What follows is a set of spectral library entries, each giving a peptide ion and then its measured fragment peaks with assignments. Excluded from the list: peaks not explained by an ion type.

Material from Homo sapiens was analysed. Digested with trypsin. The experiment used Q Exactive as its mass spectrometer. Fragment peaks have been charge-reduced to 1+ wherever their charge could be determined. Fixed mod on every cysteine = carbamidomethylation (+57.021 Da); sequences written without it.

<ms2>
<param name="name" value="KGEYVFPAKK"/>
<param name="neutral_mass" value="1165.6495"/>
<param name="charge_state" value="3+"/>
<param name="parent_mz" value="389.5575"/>
<masses>186.1252 222.1526 275.2073 297.1567 297.1918 298.1392 315.1652 346.2448 350.1359 443.2964 450.2339 461.2052 478.2292 549.3018 559.2836 577.2986 590.3690</masses>
<heights>19 77 390 137 208 103 287 265 182 999 117 75 441 488 41 288 79</heights>
<ann>"b2" "y4^2" "y2" "b3-18" "internal-PAK" "b3-17" "b3" "y3" "internal-GEY" "y4" "a4" "b4-17" "b4" "a5" "b5-18" "b5" "y5"</ann>
</ms2>
Est. probability: 99%

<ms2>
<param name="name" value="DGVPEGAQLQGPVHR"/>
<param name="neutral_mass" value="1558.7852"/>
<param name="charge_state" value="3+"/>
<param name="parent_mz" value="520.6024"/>
<masses>187.0715 199.1081 227.1028 242.1500 244.1300 257.1245 272.1249 284.1243 295.1521 312.1779 355.1600 370.2108 386.1667 411.2476 483.2197 508.2991 548.2969 565.3213 596.3104 644.8368 676.3552 693.3825 789.4369 806.4645 917.4976 934.5203 1005.5645 1045.5537 1062.5815 1174.6016 1191.6190</masses>
<heights>35 334 249 21 87 116 58 326 102 171 213 27 22 45 317 396 127 999 103 28 317 586 32 470 93 268 79 60 532 21 244</heights>
<ann>"internal-EG" "internal-PE-28" "internal-PE" "internal-QL" "a3" "internal-GAQ" "b3" "internal-PEG" "y2-17" "y2" "internal-PEGA" "internal-QLQ" "internal-EGAQ" "y3" "internal-PEGAQ" "y4" "y5-17" "y5" "y11^2" "y12^2" "y6-17" "y6" "y7-17" "y7" "y8-17" "y8" "y9" "y10-17" "y10" "y11-17" "y11"</ann>
</ms2>
Est. probability: 99%